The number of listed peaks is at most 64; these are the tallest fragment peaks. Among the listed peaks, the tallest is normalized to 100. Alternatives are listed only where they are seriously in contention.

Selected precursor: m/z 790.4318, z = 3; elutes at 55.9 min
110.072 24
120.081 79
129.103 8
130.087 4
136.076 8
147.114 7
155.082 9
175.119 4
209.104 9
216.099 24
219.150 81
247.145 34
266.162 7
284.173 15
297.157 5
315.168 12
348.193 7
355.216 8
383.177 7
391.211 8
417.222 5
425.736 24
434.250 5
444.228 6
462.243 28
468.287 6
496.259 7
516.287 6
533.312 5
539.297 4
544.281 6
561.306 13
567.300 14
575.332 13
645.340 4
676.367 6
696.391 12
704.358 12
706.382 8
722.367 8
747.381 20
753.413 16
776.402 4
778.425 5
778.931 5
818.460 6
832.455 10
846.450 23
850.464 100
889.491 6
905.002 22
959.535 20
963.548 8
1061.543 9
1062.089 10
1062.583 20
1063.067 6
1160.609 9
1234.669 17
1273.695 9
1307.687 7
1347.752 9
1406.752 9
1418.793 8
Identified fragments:
mz,ion
147.114,y1
284.173,y2
696.391,y6
753.413,y7
850.464,y8
425.736,y8^2
963.548,y9
1234.669,y12
1347.752,y13
1418.793,y14
778.425,y15^2
905.002,y18^2
1062.089,y21^2
247.145,b2
348.193,b3
561.306,b5
1307.687,b13
1406.752,b14
129.103,y1-18
130.087,y1-17
266.162,y2-18
417.222,y8-17^2
1160.609,y11-17
444.228,b4-18
544.281,b5-17
645.340,b13-18^2
219.150,a2
533.312,a5
155.082,int PG
209.104,int HA
216.099,int TN
297.157,int VTN-18
315.168,int VTN
383.177,int PGPM
391.211,int PGVH
496.259,int PGPML
567.300,int PGPMLA
575.332,int PGVHAI
110.072,immonium H
120.081,immonium F
778.931,y15^2 M+1
1062.583,y21^2 M+1
Peptide call: FVTNVPGVHAIGDVIPGPMLAHK, near certain, 99%
Mods: none | Bonds covered: 14 of 22 | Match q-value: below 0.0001 | Observed mass: 2368.274 Da

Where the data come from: enzyme=trypsin. Ions fragmented via HCD.